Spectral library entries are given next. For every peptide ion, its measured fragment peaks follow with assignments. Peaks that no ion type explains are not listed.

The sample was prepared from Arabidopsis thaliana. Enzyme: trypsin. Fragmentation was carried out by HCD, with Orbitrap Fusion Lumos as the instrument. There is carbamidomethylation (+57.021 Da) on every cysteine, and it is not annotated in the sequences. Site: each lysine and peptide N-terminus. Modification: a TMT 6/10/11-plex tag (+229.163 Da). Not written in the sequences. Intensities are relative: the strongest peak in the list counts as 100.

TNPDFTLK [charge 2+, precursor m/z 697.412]
230.170	100	tag ion
303.223	13	a1+
331.218	28	b1+
376.276	55	y1+
417.267	10	a2+
427.251	8	b2-H2O+
445.262	44	b2+
489.360	23	y2+
590.408	16	y3+
657.341	40	b4+
688.400	17	p-H2O++
688.899	19	p-NH3++
737.476	38	y4+
804.407	8	b5+
835.473	5	y5-NH3+
852.504	5	y5+
877.460	3	a6+
905.457	14	b6+
949.555	53	y6+
990.551	4	a7+
1018.538	8	b7+
1063.595	16	y7+
Chance of being right: 0.99

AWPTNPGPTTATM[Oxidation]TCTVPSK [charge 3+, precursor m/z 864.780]
230.170	20	tag ion
249.091	5	int TM[Oxidation]
280.685	4	y3++
301.208	7	b1+
350.137	3	int TM[Oxidation]T
353.184	4	int PGPT
376.277	17	y1+
454.233	3	int PGPTT
459.292	4	a2+
463.310	4	y2+
487.288	21	b2+
542.351	2	y3-H2O+
560.362	100	y3+
626.318	3	y9-H2O++
659.431	13	y4+
685.388	9	b4+
760.480	7	y5+
763.384	23	y12-NH3++
771.436	8	a5+
781.419	3	b5-H2O+
799.432	47	b5+
820.411	6	y13++
920.510	8	y6+
953.506	15	b7+
1021.557	6	y7+
1151.608	6	b9+
1252.652	4	b10+
1323.691	8	b11+
1424.739	4	b12+
1571.765	3	b13+
Chance of being right: 0.99

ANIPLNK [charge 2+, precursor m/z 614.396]
230.170	60	tag ion
273.213	6	a1+
301.208	18	b1+
376.277	49	y1+
387.256	8	a2+
415.251	53	b2+
490.319	15	y2+
500.341	38	a3+
528.336	44	b3+
603.405	5	y3+
605.883	17	p-NH3++
683.432	3	y4-NH3+
700.458	100	y4+
738.472	4	b5+
813.543	8	y5+
927.584	12	y6+
Chance of being right: 0.99

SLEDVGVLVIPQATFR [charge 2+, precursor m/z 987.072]
120.081	13	imm(F)
158.093	6	y1-NH3+
175.119	24	y1+
226.119	10	int PQ
230.171	57	tag ion
289.209	13	a1+
297.157	11	int PQA
317.204	32	b1+
322.188	5	y2+
402.294	9	a2+
412.279	5	b2-H2O+
430.288	19	b2+
531.337	10	a3+
559.332	18	b3+
674.360	100	b4+
702.364	21	y6-NH3+
719.388	46	y6+
773.428	18	b5+
815.450	6	y7-NH3+
830.451	51	b6+
832.471	20	y7+
929.521	45	b7+
931.541	14	y8+
1042.607	41	b8+
1126.660	5	y10-NH3+
1141.675	27	b9+
1200.718	40	y11+
1254.757	17	b10+
1299.788	52	y12+
1300.790	54	y12+ isotope
1414.814	17	y13+
1543.863	13	y14+
1544.867	18	y14+ isotope
1656.939	9	y15+
1657.955	11	y15+ isotope
Chance of being right: 0.99

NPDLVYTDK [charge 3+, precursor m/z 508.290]
136.076	68	imm(Y)
230.170	43	tag ion
237.124	9	int YT-CO
265.118	3	int YT
344.214	25	b1+
376.276	100	y1+
491.303	50	y2+
556.294	90	b3+
574.343	4	y3-H2O+
592.351	63	y3+
641.383	7	a4+
669.378	99	b4+
737.402	10	y4-H2O+
740.453	13	a5+
755.414	44	y4+
768.446	43	b5+
Chance of being right: 0.99